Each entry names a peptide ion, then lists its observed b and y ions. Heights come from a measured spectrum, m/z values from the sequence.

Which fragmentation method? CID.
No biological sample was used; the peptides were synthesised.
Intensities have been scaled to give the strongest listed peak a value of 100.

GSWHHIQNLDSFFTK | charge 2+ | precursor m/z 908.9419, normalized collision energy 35
395.229 ... 13% y(3)
423.704 ... 2% b(7)^2
468.199 ... 21% b(4)
480.725 ... 1% b(8)^2
537.267 ... 2% b(9)^2
542.297 ... 10% y(4)
594.781 ... 3% b(10)^2
605.258 ... 36% b(5)
629.329 ... 85% y(5)
638.297 ... 9% b(11)^2
675.346 ... 20% y(11)^2
711.831 ... 12% b(12)^2
718.342 ... 57% b(6)
744.356 ... 100% y(6)
785.365 ... 31% b(13)^2
835.889 ... 49% b(14)^2
836.915 ... 27% y(13)^2
846.401 ... 24% b(7)
857.440 ... 13% y(7)
880.431 ... 4% y(14)^2
960.443 ... 9% b(8)
971.483 ... 29% y(8)
1073.528 ... 18% b(9)
1099.542 ... 57% y(9)
1188.554 ... 75% b(10)
1212.626 ... 73% y(10)
1275.587 ... 8% b(11)
1349.685 ... 92% y(11)
1422.655 ... 16% b(12)
1486.744 ... 4% y(12)
1569.723 ... 21% b(13)
1670.771 ... 2% b(14)

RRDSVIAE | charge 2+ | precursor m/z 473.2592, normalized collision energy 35
148.060 ... 13% y(1)
219.098 ... 24% y(2)
258.138 ... 12% b(4)^2
307.672 ... 27% b(5)^2
313.210 ... 13% b(2)
332.182 ... 12% y(3)
364.214 ... 81% b(6)^2
399.733 ... 100% b(7)^2
428.236 ... 30% b(3)
431.250 ... 2% y(4)
515.268 ... 1% b(4)
518.282 ... 8% y(5)
614.337 ... 5% b(5)
727.421 ... 4% b(6)
789.410 ... 3% y(7)
798.458 ... 2% b(7)

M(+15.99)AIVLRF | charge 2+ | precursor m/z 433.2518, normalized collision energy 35
166.086 ... 5% y(1)
219.080 ... 29% b(2)
322.187 ... 15% y(2)
324.216 ... 2% y(5)^2
332.164 ... 71% b(3)
350.712 ... 29% b(6)^2
359.734 ... 2% y(6)^2
534.340 ... 100% y(4)
544.316 ... 4% b(5)
647.424 ... 51% y(5)
700.417 ... 6% b(6)
718.461 ... 6% y(6)

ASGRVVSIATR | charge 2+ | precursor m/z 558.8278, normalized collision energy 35
175.119 ... 22% y(1)
216.098 ... 3% b(3)
276.167 ... 7% y(2)
329.188 ... 3% b(7)^2
347.204 ... 21% y(3)
372.199 ... 36% b(4)
373.232 ... 7% y(7)^2
385.730 ... 3% b(8)^2
421.248 ... 3% b(9)^2
451.283 ... 7% y(8)^2
460.288 ... 21% y(4)
471.267 ... 16% b(5)
479.793 ... 19% y(9)^2
523.309 ... 18% y(10)^2
547.320 ... 70% y(5)
570.336 ... 16% b(6)
646.388 ... 89% y(6)
657.368 ... 15% b(7)
745.457 ... 100% y(7)
770.452 ... 49% b(8)
841.489 ... 59% b(9)
942.537 ... 56% b(10)

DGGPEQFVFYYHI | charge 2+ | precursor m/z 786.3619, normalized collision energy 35
269.161 ... 13% y(2)
432.224 ... 14% y(3)
456.173 ... 4% b(5)
558.779 ... 2% y(8)^2
584.231 ... 11% b(6)
595.287 ... 52% y(4)
623.301 ... 3% y(9)^2
671.827 ... 32% y(10)^2
700.338 ... 32% y(11)^2
720.815 ... 51% b(12)^2
728.848 ... 19% y(12)^2
731.299 ... 14% b(7)
742.356 ... 100% y(5)
830.368 ... 23% b(8)
841.424 ... 38% y(6)
977.436 ... 24% b(9)
988.493 ... 46% y(7)
1116.551 ... 11% y(8)
1140.500 ... 11% b(10)
1245.594 ... 2% y(9)
1303.563 ... 9% b(11)
1342.647 ... 3% y(10)

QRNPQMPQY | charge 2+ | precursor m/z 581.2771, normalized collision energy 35
182.081 ... 1% y(1)
285.167 ... 5% b(2)
310.140 ... 2% y(2)
399.210 ... 6% b(3)
407.193 ... 97% y(3)
426.711 ... 3% b(7)^2
490.740 ... 26% b(8)^2
538.233 ... 16% y(4)
624.321 ... 15% b(5)
755.362 ... 100% b(6)
763.344 ... 6% y(6)
852.414 ... 1% b(7)
877.387 ... 7% y(7)

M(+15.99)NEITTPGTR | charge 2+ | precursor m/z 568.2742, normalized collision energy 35
262.086 ... 22% b(2)
333.188 ... 2% y(3)
373.214 ... 2% y(7)^2
391.128 ... 42% b(3)
430.241 ... 89% y(4)
504.212 ... 46% b(4)
531.289 ... 36% y(5)
605.260 ... 12% b(5)
632.336 ... 100% y(6)
706.308 ... 16% b(6)
745.420 ... 64% y(7)
874.463 ... 20% y(8)
961.430 ... 1% b(9)
988.506 ... 2% y(9)

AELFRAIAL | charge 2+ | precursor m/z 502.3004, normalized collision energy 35
201.087 ... 15% b(2)
203.139 ... 35% y(2)
314.171 ... 10% b(3)
316.223 ... 3% y(3)
387.260 ... 15% y(4)
401.235 ... 11% b(7)^2
402.261 ... 19% y(7)^2
436.753 ... 84% b(8)^2
461.239 ... 4% b(4)
466.782 ... 6% y(8)^2
543.361 ... 8% y(5)
617.341 ... 7% b(5)
688.378 ... 13% b(6)
690.430 ... 22% y(6)
801.462 ... 100% b(7)
803.514 ... 36% y(7)
872.499 ... 46% b(8)